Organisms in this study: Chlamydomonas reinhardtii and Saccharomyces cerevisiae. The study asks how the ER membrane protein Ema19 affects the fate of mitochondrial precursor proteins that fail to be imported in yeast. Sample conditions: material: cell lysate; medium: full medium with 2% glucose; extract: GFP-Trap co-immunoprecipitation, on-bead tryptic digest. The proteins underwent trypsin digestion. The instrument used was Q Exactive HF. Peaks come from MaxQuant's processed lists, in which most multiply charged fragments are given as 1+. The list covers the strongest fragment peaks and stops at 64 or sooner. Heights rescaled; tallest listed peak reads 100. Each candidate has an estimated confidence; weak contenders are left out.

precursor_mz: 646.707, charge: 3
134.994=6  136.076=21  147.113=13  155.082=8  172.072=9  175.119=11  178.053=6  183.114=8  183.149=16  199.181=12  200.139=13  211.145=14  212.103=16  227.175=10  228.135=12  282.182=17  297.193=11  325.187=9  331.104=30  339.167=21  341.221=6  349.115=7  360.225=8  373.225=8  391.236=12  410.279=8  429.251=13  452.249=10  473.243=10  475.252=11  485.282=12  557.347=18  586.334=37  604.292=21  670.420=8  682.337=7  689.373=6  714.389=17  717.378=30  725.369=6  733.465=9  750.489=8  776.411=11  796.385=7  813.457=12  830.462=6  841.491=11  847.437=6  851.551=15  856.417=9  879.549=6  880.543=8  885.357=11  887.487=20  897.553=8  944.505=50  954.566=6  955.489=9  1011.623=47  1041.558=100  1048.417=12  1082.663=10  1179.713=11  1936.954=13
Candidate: QVLKPIAFPGGLLEDNVK
Assignment confidence: almost certain
PTMs: none
Monoisotopic mass: 1937.0986 Da
Bonds covered: 12 of 17
From protein: Multifunctional protein URA2 (URA2, P07259)
Protein positions: 414-431
Measured neutral mass: 1937.099 Da
Order taken from the database: Q1-V2, K4-A7, N16-V17
Assignments:
- y1, 147.113
- y3, 360.225
- y4, 475.252
- y5, 604.292
- y6, 717.378
- y7, 830.462
- y8, 887.487
- y9, 944.505
- y10, 1041.558
- b2, 228.135
- b3, 341.221
- b7, 750.489
- b8, 897.553
- b7-NH3, 733.465
- b8-H2O, 879.549
- a2, 200.139
- internal-PGG, 212.103
- internal-PIA, 282.182
- internal-PGGL, 325.187
- internal-KPIA, 410.279
- internal-PIAF, 429.251